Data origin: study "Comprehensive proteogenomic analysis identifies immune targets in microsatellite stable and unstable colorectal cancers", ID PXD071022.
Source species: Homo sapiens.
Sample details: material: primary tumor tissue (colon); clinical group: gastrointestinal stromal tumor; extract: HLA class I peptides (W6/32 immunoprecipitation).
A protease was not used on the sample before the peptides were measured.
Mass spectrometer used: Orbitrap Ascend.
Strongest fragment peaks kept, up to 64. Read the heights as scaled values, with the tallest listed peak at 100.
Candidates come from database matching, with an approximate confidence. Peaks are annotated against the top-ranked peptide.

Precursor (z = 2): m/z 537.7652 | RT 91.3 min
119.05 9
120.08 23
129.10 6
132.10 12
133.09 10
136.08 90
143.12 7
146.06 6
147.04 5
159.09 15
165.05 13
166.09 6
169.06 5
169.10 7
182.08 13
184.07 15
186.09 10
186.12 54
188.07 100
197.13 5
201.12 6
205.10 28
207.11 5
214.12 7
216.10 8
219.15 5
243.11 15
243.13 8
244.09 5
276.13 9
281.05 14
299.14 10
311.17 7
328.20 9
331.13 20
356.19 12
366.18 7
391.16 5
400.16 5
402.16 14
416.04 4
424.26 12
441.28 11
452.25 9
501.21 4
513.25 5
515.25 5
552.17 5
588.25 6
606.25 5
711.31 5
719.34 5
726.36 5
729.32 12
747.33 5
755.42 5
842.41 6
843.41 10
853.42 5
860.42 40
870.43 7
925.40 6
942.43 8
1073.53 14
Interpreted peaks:
m/z 205.10: y1
m/z 276.13: y2
m/z 391.16: y3
m/z 606.25: y5
m/z 719.34: y6
m/z 186.09: b2
m/z 243.11: b3
m/z 356.19: b4
m/z 870.43: b9
m/z 501.21: y4-H2O
m/z 588.25: y5-H2O
m/z 169.06: b2-NH3
m/z 452.25: b5-NH3
m/z 328.20: a4
m/z 159.09: Imm-W
Candidate sequences:
  GQGILSQDAW (confidence 0.99)
Modified residues: none; Chemical formula: C47H71N13O16; Calculated mass: 1073.5142 Da; Share of listed intensity explained: 18%; Cleavages seen: 7 of 9; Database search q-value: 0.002; Precursor neutral mass: 1073.516 Da; Order not shown by the fragments: G1-Q2, S6-Q7
Further peaks fit a co-eluting peptide: NVLDHFSEL [z=2] - y1 132.10, b2 214.12, b6 726.36, y6 747.33, y7 860.42, b8 942.43